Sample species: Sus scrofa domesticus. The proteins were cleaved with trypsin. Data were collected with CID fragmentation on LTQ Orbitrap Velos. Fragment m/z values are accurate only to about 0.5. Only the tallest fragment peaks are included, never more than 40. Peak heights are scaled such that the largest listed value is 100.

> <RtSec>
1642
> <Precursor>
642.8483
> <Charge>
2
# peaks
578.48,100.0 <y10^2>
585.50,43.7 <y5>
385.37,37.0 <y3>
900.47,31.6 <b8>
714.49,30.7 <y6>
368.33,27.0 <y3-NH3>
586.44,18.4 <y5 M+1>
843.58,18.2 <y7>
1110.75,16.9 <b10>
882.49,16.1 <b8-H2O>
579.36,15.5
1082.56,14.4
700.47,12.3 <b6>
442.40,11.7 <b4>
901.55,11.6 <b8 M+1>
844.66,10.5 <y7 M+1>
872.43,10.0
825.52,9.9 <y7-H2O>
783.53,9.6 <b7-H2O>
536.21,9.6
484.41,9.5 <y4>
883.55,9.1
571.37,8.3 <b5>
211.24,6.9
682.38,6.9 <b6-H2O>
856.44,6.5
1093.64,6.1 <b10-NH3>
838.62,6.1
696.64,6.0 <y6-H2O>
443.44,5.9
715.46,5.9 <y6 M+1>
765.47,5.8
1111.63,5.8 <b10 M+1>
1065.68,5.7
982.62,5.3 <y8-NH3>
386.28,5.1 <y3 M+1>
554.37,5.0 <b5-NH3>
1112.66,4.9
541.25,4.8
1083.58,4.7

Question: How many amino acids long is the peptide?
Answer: Its length is 11 residues.

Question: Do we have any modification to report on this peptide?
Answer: No, none to report.

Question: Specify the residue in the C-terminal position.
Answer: R = arginine.

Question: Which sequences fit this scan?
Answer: EGVREETVPLR - 0.99

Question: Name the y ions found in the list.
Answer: y3, y4, y5, y6, y7 and y10.

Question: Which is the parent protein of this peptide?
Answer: Proteasome subunit beta (A0A480LMY7), residues 243 to 253 (not unique: other genes encoding it, 1).